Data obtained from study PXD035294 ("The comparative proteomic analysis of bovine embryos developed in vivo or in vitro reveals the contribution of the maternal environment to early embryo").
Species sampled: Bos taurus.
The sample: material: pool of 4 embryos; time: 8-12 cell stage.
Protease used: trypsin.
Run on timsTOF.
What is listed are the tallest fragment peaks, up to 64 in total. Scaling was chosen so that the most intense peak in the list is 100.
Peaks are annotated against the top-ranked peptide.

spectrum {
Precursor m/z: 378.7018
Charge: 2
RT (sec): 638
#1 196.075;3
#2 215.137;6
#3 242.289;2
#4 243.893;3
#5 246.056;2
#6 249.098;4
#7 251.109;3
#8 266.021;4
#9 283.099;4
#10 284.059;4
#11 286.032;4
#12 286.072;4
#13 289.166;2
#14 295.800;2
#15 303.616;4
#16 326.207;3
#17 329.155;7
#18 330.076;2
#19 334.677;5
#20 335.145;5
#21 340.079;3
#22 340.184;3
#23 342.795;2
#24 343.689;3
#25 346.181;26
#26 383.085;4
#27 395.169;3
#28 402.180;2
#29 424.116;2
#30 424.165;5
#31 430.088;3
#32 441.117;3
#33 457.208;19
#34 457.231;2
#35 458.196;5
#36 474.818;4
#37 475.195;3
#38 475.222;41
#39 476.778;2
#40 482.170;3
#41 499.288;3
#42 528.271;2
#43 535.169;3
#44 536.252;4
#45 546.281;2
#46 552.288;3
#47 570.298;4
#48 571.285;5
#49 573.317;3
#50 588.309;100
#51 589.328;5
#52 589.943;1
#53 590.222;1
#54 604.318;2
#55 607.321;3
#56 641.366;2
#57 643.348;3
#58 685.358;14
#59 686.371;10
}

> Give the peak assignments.
346.18 is y3; 475.22 is y4; 588.31 is y5; 685.36 is y6; 329.16 is y3-NH3; 457.21 is y4-H2O; 458.20 is y4-NH3; 570.30 is y5-H2O; 571.29 is y5-NH3; 340.18 is PIE internal

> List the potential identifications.
APIEGNR
Conf.: 99%

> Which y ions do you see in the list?
y3, y4, y5 and y6.

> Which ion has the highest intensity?
The ion at m/z 588.309 is y5, corresponding to the last 5 residues (IEGNR), charge 1+.